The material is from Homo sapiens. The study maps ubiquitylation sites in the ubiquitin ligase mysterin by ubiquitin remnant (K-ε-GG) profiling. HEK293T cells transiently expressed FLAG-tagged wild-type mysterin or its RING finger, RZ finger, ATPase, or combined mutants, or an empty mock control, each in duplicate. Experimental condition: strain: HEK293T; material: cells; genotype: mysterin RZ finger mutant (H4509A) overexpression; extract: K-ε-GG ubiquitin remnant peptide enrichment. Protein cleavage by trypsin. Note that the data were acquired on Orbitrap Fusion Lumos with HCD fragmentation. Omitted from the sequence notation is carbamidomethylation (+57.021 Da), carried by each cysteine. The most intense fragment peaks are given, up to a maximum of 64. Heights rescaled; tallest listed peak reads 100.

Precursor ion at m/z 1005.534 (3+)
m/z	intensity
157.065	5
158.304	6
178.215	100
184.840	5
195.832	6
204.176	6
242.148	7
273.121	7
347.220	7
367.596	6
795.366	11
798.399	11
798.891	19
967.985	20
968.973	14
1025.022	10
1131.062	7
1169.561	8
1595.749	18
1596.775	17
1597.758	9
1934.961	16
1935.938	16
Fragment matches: 242.15: b2; 273.12: int(SNA); 795.37: y6; 798.40: y12^2; 967.99: y15^2; 1169.56: y9; 1595.75: y12; 1934.96: y15
Candidates, best first: {"LQSNALLVQLPELPSK[GG]NLFFNMNNR": "toss-up"}
Measured neutral mass: 3013.580 Da